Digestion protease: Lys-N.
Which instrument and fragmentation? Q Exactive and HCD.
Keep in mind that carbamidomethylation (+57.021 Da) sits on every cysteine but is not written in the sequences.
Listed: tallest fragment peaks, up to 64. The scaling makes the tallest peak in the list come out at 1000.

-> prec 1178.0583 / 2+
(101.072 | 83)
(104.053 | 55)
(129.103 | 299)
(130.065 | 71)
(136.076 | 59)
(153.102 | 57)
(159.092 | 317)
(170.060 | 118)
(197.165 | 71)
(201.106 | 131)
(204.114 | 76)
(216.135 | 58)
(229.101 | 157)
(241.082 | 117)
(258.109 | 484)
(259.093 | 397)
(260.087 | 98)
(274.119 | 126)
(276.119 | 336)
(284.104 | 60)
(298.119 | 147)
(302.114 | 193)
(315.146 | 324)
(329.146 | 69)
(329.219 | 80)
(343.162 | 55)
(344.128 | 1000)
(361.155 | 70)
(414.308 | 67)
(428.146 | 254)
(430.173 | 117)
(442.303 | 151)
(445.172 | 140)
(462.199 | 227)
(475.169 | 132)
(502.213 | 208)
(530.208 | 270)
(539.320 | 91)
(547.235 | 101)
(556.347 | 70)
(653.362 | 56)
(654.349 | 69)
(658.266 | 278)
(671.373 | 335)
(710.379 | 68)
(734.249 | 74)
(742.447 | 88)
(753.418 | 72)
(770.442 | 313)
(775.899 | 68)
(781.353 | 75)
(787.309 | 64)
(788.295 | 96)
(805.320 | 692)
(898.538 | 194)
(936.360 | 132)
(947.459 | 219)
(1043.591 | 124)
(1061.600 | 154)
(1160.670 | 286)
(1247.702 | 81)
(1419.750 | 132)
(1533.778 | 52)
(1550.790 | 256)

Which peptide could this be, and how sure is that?
  KSLLNDVKYVSGDMPMDWQE | 99%

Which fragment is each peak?
101.072 imm. Q
104.053 imm. M
136.076 imm. Y
159.092 imm. W
201.106 int. MP-CO
216.135 b2
229.101 int. MP
258.109 y2-H2O
259.093 y2-NH3
260.087 int. SGD
274.119 int. DW-CO
276.119 y2
302.114 int. DW
315.146 int. WQ
329.146 int. NDV
329.219 b3
343.162 int. LND
344.128 int. DMP
414.308 a4
430.173 int. DWQ
442.303 b4
445.172 y3-NH3
462.199 y3
475.169 int. DMPM
530.208 int. PMDW
539.320 b5-NH3
556.347 b5
653.362 b6-H2O
654.349 b6-NH3
658.266 int. PMDWQ
671.373 b6
710.379 b13++
742.447 a7
753.418 b7-NH3
770.442 b7
775.899 b14++
787.309 y6-H2O
788.295 y6-NH3
805.320 y6
898.538 b8
936.360 y7
947.459 b17++
1043.591 b9-H2O
1061.600 b9
1160.670 b10
1247.702 b11
1419.750 b13
1533.778 b14-NH3
1550.790 b14

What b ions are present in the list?
b2, b3, b4, b5, b6, b7, b8, b9, b10, b11, b13, b14 and b17.

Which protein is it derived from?
EF-hand domain-containing protein (A0A1I8HID1), residues 111 to 130; number of other genes with the same peptide: 3.

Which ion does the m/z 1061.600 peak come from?
It is b9 at m/z 1061.600: the first 9 residues (KSLLNDVKY), charge 1+.